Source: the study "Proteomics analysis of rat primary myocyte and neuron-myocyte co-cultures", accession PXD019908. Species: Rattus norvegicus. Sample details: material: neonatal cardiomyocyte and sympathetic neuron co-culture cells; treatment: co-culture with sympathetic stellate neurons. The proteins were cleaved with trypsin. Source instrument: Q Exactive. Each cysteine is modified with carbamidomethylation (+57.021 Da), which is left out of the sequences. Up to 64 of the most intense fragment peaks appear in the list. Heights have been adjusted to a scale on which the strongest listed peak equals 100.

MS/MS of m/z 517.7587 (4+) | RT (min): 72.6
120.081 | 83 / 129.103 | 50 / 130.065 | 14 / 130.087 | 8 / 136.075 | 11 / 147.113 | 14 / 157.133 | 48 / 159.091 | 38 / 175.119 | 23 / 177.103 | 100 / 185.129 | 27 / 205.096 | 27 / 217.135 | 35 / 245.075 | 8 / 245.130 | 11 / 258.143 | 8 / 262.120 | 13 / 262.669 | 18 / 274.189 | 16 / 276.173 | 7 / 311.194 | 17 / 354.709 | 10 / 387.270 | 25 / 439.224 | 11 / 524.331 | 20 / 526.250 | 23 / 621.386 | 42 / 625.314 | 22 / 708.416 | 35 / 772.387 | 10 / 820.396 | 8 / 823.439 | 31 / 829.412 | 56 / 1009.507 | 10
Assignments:
175.119 y1
274.189 y2
387.270 y3
524.331 y4
262.669 y4++
621.386 y5
311.194 y5++
708.416 y6
354.709 y6++
823.439 y7
1009.507 y8
820.396 y13++
185.129 b2
157.133 a2
217.135 int PF-CO
245.075 int ED
245.130 int PF
258.143 int KE
276.173 int FK
120.081 F immonium
159.091 W immonium
Suggested sequence: IAPFKEEDEWDSPHIVR
Estimated confidence: 99%
Alternative assignments: none in contention
Explained intensity: 59% | Bond coverage: 10 of 16 | Termini: one end was not made by the enzyme | Order taken from the database: I1-A2, P3-F4, K5-E9